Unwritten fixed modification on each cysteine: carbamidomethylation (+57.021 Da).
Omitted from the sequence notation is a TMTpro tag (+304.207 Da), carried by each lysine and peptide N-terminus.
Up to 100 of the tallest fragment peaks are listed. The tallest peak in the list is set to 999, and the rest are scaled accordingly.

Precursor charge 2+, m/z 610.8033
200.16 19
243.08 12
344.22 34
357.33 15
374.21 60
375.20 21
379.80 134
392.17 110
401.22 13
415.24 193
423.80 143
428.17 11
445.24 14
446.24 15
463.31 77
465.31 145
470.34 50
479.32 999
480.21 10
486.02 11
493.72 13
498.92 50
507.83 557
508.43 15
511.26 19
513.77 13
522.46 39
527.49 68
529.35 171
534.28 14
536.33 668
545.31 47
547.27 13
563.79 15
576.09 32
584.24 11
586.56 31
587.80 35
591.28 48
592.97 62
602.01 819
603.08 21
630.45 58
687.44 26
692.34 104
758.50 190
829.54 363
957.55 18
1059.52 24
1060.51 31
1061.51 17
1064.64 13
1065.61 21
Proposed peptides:
- SHTGAAQGGM, secure
Chemical formula: C43[13C]7H82N14[15N]2O17S
Calculated mass: 1219.5940 Da
Precursor error: -1.6 ppm
Matched intensity: 80%
Bonds covered: 8 of 9
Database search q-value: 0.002
Observed mass: 1219.592 Da
Peptide ends: one end was not made by the enzyme
Residues the ladder does not order: S1-H2
Explained peaks:
392.17 → y(4)
463.31 → y(5)
591.28 → y(7)
692.34 → y(8)
529.35 → b(2)
630.45 → b(3)
687.44 → b(4)
758.50 → b(5)
379.80 → b(5)²⁺
957.55 → b(7)
479.32 → b(7)²⁺
507.83 → b(8)²⁺
536.33 → b(9)²⁺
374.21 → y(4)-H2O
415.24 → y(9)²⁺ or b(6)²⁺
829.54 → b(6) or y(9)
602.01 → p-H2O²⁺

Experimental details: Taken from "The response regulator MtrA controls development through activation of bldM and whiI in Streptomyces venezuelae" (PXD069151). The sample was taken from Streptomyces venezuelae. The study asks how the response regulator MtrA controls development in Streptomyces venezuelae, whose deletion mutant is bald on R2YE but sporulates on MYM agar. Wild-type and mtrA deletion strains were grown on MYM or R2YE (without glucose) agar and compared by TMT-multiplexed proteomics. Protease for the digest: trypsin. Instrument: Orbitrap Eclipse; fragmentation: CID. Fragments were measured at unit resolution, so match them within 0.5 m/z.